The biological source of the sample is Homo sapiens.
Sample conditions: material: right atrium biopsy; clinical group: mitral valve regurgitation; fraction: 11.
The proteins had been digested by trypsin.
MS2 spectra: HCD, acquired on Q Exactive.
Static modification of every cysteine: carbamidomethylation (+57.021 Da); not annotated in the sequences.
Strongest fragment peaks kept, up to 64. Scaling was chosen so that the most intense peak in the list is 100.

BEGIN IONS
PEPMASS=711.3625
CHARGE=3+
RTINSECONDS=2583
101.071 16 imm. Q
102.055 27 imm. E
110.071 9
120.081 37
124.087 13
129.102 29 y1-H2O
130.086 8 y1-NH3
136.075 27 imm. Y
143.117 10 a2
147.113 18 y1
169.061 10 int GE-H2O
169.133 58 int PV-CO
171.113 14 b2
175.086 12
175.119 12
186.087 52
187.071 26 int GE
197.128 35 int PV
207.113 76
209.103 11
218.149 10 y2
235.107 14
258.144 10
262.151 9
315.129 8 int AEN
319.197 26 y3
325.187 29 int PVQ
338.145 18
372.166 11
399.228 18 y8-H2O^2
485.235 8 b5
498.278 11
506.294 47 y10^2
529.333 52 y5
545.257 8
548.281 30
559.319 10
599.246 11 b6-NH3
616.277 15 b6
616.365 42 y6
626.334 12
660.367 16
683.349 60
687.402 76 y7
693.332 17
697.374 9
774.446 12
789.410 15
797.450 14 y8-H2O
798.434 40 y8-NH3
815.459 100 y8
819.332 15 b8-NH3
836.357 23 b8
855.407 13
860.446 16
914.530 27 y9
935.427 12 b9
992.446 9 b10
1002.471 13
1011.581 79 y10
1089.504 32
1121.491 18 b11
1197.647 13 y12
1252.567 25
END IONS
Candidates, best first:
* VAAENMYGVGEPVQASPITAK - 0.99
PTMs: none
Molecular formula: C93H150N24O31S
Calculated mass: 2131.0620 Da
Mass error: +1.7 ppm
Observed mass: 2131.066 Da
Stretches of unproven order: V1-A2, A3-N5, Y7-G8, P17-I18